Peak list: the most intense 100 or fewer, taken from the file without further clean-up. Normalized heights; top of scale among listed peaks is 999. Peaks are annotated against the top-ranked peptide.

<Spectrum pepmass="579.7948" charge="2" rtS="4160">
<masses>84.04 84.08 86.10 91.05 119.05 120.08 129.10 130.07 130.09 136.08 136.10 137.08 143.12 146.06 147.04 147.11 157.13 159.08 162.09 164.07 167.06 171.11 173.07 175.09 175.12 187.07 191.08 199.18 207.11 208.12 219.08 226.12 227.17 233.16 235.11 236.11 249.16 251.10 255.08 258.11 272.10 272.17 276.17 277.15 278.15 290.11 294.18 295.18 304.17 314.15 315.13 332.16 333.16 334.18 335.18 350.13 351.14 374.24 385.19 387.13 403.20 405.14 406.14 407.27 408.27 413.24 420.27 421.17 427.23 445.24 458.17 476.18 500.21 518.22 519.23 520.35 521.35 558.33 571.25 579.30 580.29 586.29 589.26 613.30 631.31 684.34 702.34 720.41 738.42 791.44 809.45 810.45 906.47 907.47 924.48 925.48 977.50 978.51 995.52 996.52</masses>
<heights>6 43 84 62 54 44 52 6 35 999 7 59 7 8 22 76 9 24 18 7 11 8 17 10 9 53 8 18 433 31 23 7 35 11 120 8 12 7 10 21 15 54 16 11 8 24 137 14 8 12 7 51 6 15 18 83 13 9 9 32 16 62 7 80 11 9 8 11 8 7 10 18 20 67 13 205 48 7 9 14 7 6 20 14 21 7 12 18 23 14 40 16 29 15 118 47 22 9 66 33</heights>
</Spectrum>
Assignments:
m/z 147.11: y1
m/z 294.18: y2
m/z 407.27: y3
m/z 520.35: y4
m/z 738.42: y5
m/z 809.45: y6
m/z 924.48: y7
m/z 995.52: y8
m/z 235.11: b2
m/z 350.13: b3
m/z 421.17: b4
m/z 129.10: y1-H2O
m/z 130.09: y1-NH3
m/z 276.17: y2-H2O
m/z 277.15: y2-NH3
m/z 906.47: y7-H2O
m/z 977.50: y8-H2O
m/z 207.11: a2
m/z 159.08: int(AD-CO)
m/z 187.07: int(AD)
m/z 199.18: int(LL-CO)
m/z 227.17: int(LL)
m/z 258.11: int(ADA)
m/z 290.11: int(AW(diox))
m/z 304.17: int(W(diox)L-CO)
m/z 332.16: int(W(diox)L)
m/z 374.24: int(LLF)
m/z 403.20: int(AW(diox)L)
m/z 405.14: int(DAW(diox))
m/z 445.24: int(W(diox)LL)
m/z 476.18: int(ADAW(diox))
m/z 518.22: int(DAW(diox)L)
m/z 84.08: imm. K-NH3
m/z 86.10: imm. L/I
m/z 120.08: imm. F
m/z 136.08: imm. Y
m/z 137.08: imm. Y iso1
m/z 208.12: a2 iso1
m/z 236.11: b2 iso1
m/z 295.18: y2 iso1
m/z 333.16: int(W(diox)L) iso1
m/z 351.14: b3 iso1
m/z 406.14: int(DAW(diox)) iso1
m/z 408.27: y3 iso1
m/z 519.23: int(DAW(diox)L) iso1
m/z 521.35: y4 iso1
m/z 907.47: y7-H2O iso1
m/z 925.48: y7 iso1
m/z 978.51: y8-H2O iso1
m/z 996.52: y8 iso1
Top candidate: YADAW(diox)LLFK
Match confidence: good, 90%
PTMs: dioxidation on W5 | Formula: C57H79N11O15 | Precursor mass error: -0.6 ppm | Cleavages seen: 8 of 8 | Taxon: Segatella baroniae

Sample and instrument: Source species: Segatella baroniae B14. The protein sample was treated with trypsin for digestion. Tandem mass spectra were obtained on Q Exactive HF by means of HCD fragmentation.